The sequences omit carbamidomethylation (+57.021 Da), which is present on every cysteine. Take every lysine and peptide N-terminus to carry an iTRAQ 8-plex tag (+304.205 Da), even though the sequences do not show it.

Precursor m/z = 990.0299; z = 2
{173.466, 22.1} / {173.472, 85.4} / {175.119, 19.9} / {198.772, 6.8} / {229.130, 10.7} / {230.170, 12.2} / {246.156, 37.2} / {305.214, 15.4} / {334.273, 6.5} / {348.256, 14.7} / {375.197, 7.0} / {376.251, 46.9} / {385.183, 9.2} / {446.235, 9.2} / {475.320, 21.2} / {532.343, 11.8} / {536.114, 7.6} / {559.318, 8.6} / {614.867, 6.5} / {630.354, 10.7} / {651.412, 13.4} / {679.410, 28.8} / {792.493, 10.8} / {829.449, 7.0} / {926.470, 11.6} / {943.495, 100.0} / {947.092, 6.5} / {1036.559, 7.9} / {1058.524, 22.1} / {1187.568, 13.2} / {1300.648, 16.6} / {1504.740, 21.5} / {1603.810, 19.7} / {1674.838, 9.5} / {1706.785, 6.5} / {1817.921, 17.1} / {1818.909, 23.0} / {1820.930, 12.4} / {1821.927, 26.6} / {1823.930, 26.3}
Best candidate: AVGFIEDNQAAIAEAR
Estimated confidence: 99%
Other contenders: none
Chemical formula: C79[13C]7H139N24[15N]O28
Intensity explained: 64%
Organism: Saccharomyces cerevisiae
Residues whose order the peaks leave open: Q9-A10
Assigned peaks: 175.12 [y1], 229.13 [y2-17], 246.16 [y2], 305.21 [tag ion], 348.26 [a1], 375.20 [y3], 376.25 [b1], 385.18 [internal NQAA], 446.24 [y4], 475.32 [b2], 532.34 [b3], 559.32 [y5], 630.35 [y6], 651.41 [a4], 679.41 [b4], 792.49 [b5], 829.45 [y8], 926.47 [y9-17], 943.50 [y9], 1036.56 [b7], 1058.52 [y10], 1187.57 [y11], 1300.65 [y12], 1504.74 [y14], 1603.81 [y15]

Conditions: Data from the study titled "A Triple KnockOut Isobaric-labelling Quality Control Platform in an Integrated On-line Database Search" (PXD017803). In terms of species, the sample is from Saccharomyces cerevisiae. Digestion of the proteins employed trypsin. The experiment used HCD for fragmentation.